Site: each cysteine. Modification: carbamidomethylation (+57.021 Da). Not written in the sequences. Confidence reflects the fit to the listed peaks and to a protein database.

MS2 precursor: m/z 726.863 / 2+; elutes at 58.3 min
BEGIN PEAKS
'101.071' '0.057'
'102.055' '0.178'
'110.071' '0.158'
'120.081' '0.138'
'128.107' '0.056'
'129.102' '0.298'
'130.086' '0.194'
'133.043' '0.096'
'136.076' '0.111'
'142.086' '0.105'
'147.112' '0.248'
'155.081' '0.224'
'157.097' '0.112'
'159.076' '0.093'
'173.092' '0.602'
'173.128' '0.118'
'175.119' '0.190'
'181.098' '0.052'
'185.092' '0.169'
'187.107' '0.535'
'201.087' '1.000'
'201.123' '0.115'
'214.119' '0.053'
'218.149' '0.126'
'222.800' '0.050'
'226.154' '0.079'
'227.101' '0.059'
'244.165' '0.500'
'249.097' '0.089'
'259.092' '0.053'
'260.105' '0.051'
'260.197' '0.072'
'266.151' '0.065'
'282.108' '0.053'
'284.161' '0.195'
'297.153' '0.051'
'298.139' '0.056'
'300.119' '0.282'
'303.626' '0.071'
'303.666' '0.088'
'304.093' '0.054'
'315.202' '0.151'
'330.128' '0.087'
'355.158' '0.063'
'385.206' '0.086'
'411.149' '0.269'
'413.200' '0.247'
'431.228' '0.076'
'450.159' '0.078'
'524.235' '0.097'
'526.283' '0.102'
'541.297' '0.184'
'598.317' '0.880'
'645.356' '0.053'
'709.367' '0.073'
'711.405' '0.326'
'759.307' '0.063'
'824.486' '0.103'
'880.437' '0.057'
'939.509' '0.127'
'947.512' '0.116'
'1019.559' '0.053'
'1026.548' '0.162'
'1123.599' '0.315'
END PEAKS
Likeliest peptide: AEEPSDLIGPEAPK
Confidence in the match: high, 99%
Modified residues: none | Monoisotopic mass: 1451.7144 Da | Bond coverage: 11 of 13 | Protein match: NF-kappa-B-activating protein (NKAP, Q8N5F7) | Residues: 284-297 | Taxon: Homo sapiens | Order not fixed by the main ion series: A1-E2, P10-E11
Marked peaks:
BEGIN PEAKS
'101.071' '0.057' [?]
'102.055' '0.178' [E immonium]
'110.071' '0.158' [?]
'120.081' '0.138' [?]
'128.107' '0.056' [?]
'129.102' '0.298' [y1-H2O]
'130.086' '0.194' [y1-NH3]
'133.043' '0.096' [?]
'136.076' '0.111' [?]
'142.086' '0.105' [?]
'147.112' '0.248' [y1]
'155.081' '0.224' [int. GP]
'157.097' '0.112' [int. PS-CO]
'159.076' '0.093' [?]
'173.092' '0.602' [a2]
'173.128' '0.118' [?]
'175.119' '0.190' [?]
'181.098' '0.052' [?]
'185.092' '0.169' [int. PS]
'187.107' '0.535' [?]
'201.087' '1.000' [b2]
'201.123' '0.115' [?]
'214.119' '0.053' [?]
'218.149' '0.126' [?]
'222.800' '0.050' [?]
'226.154' '0.079' [y2-H2O]
'227.101' '0.059' [int. EP]
'244.165' '0.500' [y2]
'249.097' '0.089' [?]
'259.092' '0.053' [int. EE]
'260.105' '0.051' [?]
'260.197' '0.072' [?]
'266.151' '0.065' [?]
'282.108' '0.053' [int. PSD-H2O]
'284.161' '0.195' [?]
'297.153' '0.051' [?]
'298.139' '0.056' [int. PEA]
'300.119' '0.282' [int. PSD]
'303.626' '0.071' [?]
'303.666' '0.088' [?]
'304.093' '0.054' [?]
'315.202' '0.151' [y3]
'330.128' '0.087' [b3]
'355.158' '0.063' [int. GPEA]
'385.206' '0.086' [?]
'411.149' '0.269' [?]
'413.200' '0.247' [int. PSDL]
'431.228' '0.076' [?]
'450.159' '0.078' [?]
'524.235' '0.097' [?]
'526.283' '0.102' [int. PSDLI]
'541.297' '0.184' [y5]
'598.317' '0.880' [y6]
'645.356' '0.053' [?]
'709.367' '0.073' [?]
'711.405' '0.326' [y7]
'759.307' '0.063' [?]
'824.486' '0.103' [y8]
'880.437' '0.057' [?]
'939.509' '0.127' [y9]
'947.512' '0.116' [?]
'1019.559' '0.053' [?]
'1026.548' '0.162' [y10]
'1123.599' '0.315' [y11]
END PEAKS

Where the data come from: Species in the dataset: Caenorhabditis elegans and Homo sapiens. The peptides come from proteins digested with trypsin. Precursors were fragmented using HCD; instrument: Q Exactive HF.